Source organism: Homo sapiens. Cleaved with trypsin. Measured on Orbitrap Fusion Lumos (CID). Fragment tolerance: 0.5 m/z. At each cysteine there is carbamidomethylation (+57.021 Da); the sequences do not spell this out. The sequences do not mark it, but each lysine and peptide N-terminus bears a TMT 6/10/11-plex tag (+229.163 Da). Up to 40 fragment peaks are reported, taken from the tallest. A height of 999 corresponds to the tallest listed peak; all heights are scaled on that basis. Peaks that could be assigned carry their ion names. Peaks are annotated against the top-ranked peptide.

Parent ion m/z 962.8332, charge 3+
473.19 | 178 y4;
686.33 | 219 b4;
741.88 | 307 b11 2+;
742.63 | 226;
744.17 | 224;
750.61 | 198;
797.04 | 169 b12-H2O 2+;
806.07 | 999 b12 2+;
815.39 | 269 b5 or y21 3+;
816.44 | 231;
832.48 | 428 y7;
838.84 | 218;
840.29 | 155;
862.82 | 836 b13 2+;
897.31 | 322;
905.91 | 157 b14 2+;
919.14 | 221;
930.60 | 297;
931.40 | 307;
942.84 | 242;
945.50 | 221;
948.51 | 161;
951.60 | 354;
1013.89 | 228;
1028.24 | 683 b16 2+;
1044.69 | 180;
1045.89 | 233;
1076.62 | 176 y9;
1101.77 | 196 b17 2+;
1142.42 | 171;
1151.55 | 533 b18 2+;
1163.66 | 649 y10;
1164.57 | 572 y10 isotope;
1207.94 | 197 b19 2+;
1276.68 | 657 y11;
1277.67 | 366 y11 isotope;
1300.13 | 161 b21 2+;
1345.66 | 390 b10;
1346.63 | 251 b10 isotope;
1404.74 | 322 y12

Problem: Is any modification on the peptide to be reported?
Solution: The answer is no.

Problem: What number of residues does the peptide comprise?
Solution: Length: 23 residues.

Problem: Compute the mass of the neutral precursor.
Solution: With 1.00728 as the proton mass, (m/z − 1.00728) × 3 = 2885.478 Da.

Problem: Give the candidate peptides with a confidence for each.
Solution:
1. LTEIENNSSQHQISEDFVILANR 0.99

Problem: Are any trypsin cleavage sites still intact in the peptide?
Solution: No missed cleavages.

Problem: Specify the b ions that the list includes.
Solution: b4, b10, b11, b12, b13, b14, b16, b17, b18, b19 and b21.

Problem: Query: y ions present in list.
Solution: y4, y7, y9, y10, y11 and y12.